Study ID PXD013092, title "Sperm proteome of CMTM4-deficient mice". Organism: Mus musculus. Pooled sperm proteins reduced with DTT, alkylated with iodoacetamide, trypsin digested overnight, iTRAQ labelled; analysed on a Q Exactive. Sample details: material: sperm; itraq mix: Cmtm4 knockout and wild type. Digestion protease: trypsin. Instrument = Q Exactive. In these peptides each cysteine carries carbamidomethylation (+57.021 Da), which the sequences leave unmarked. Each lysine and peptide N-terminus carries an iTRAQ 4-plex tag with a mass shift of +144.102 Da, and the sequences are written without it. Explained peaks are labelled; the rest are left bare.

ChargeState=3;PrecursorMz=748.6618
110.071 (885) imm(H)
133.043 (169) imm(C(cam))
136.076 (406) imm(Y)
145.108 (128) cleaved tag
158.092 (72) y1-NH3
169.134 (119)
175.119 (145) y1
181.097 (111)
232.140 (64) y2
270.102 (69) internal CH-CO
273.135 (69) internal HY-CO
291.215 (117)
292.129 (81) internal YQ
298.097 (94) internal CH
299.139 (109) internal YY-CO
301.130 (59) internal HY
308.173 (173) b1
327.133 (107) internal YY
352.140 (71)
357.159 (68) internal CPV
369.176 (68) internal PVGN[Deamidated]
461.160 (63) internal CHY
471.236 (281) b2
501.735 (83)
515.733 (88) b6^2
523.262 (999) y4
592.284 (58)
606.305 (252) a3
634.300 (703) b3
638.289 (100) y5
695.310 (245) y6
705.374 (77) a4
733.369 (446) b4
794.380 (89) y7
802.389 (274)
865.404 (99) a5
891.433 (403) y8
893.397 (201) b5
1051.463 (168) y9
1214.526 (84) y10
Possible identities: {"YYYVCHYCPVGN[Deamidated]YQGR": "very high"}
Bonds covered: 14 of 15 | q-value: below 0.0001 | Measured neutral mass: 2242.964 Da | Residues whose order the peaks leave open: Y13-Q14